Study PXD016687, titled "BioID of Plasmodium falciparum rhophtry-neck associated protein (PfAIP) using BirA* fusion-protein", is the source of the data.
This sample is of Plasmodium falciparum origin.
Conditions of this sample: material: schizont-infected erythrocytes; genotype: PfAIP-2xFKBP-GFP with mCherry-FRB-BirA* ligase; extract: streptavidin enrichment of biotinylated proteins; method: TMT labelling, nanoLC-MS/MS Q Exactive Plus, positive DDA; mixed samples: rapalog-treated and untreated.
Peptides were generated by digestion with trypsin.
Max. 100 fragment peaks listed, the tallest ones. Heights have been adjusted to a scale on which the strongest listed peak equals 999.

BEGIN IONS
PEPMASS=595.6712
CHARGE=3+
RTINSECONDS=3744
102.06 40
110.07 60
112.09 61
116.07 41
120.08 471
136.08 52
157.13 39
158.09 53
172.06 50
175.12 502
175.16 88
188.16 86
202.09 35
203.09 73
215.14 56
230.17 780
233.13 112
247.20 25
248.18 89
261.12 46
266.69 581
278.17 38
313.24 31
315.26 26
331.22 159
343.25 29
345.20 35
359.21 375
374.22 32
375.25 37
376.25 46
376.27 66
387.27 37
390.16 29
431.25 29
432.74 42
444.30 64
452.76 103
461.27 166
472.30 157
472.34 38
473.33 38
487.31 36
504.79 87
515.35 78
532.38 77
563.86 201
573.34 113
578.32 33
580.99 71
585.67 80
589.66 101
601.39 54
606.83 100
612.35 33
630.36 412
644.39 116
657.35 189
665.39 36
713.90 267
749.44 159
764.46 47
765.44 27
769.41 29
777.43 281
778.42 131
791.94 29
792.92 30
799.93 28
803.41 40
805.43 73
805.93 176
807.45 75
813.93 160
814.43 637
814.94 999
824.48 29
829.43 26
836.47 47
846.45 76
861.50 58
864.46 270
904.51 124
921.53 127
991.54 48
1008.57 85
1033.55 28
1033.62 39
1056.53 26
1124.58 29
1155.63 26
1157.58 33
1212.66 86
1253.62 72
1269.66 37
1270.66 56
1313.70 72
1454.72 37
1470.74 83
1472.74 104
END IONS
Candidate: (tmt)-EITGFSPYEK(tmt)R
Confidence in the match: 99%
Not ruled out: none
Mods: a TMT 6/10/11-plex tag on the N-terminus and a TMT 6/10/11-plex tag on K10
Theoretical neutral mass: 1783.9874 Da
Mass error: +2.4 ppm
Intensity explained: 60%
Bonds covered: 10 of 10
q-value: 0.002
Source protein: 60S ribosomal protein L36 (PF3D7_1109900, Q8I713)
Protein positions: 50-60
Organism: Plasmodium falciparum
Measured neutral mass: 1783.992 Da
Peak assignments: 102.06 Imm-E, 112.09 Imm-R-NH3, 120.08 Imm-F, 136.08 Imm-Y, 158.09 y1-NH3+, 175.12 y1+, 215.14 IT internal, 230.17 whole tag, 233.13 PY-CO internal, 261.12 PY internal, 266.69 y2++, 359.21 b1+, 390.16 PYE internal, 444.30 a2+, 452.76 y5-NH3++, 461.27 y5++, 472.30 b2+, 487.31 EK(tmt) internal, 504.79 y6++, 515.35 y2-NH3+, 532.38 y2+, 573.34 b3+, 578.32 y7++, 589.66 precursor-H2O+++, 606.83 y8++, 612.35 b4-H2O+, 630.36 b4+, 644.39 y3-NH3+, 657.35 y9++, 713.90 y10++, 749.44 a5+, 777.43 b5+, 807.45 y4-NH3+, 824.48 y4+, 836.47 a6+, 846.45 b6-H2O+, 864.46 b6+, 904.51 y5-NH3+, 921.53 y5+, 991.54 y6-NH3+, 1008.57 y6+, 1124.58 b8+, 1155.63 y7+, 1212.66 y8+, 1253.62 b9+, 1313.70 y9+